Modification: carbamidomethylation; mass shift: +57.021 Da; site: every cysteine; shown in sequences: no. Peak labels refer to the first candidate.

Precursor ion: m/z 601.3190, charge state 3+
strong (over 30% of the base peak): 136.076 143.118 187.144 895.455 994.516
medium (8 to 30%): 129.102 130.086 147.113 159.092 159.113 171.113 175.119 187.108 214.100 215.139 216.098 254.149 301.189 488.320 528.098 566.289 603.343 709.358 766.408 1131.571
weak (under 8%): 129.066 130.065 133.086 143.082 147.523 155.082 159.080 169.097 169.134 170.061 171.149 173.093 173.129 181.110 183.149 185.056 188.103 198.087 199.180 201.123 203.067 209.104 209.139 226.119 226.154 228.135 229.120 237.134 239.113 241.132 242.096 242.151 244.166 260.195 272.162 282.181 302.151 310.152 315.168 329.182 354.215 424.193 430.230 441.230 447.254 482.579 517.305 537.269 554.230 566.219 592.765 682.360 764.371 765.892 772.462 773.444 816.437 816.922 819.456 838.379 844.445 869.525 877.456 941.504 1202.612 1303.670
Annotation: y_1+ at 175.119; y_4+ at 488.320; y_5+ at 603.343; y_6+ at 766.408; y_7+ at 895.455; y_8+ at 994.516; y_9+ at 1131.571; y_9++ at 566.289; y_10+ at 1202.612; y_11+ at 1303.670; y_12++ at 709.358; y_13++ at 765.892; y_14++ at 816.437; b_2+ at 171.113; b_3+ at 272.162; y_7-H2O+ at 877.456; b_3-H2O+ at 254.149; a_2+ at 143.118; a_3+ at 244.166; internal-TA-H2O at 155.082; internal-TA at 173.093; internal-SL-CO at 173.129; internal-AH-CO at 181.110; internal-N(deam)S-H2O at 185.056; internal-IT-CO at 187.144; internal-NT-CO at 188.103; internal-NT-H2O at 198.087; internal-SL at 201.123; internal-N(deam)S at 203.067; internal-AH at 209.104; internal-HV-CO at 209.139; internal-IT at 215.139; internal-NT at 216.098; internal-IN at 228.135; internal-VE at 229.120; internal-HV at 237.134; internal-TAH at 310.152; internal-TIN at 329.182; internal-NTAH at 424.193; internal-TINT at 430.230; imm Y at 136.076
Assignment: GITINTAHVEYN(deam)SLIR
ID confidence: very strong, 99%
Chemical formula: C79H128N22O26; Monoisotopic mass: 1800.9370 Da; Share of listed intensity explained: 64%; Backbone bonds with an ion: 12 of 15; Neutral mass: 1800.935 Da; Residues whose order the peaks leave open: G1-I2, S13-I15

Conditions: Proteolysis was carried out with trypsin. Which instrument and fragmentation? Q Exactive and HCD.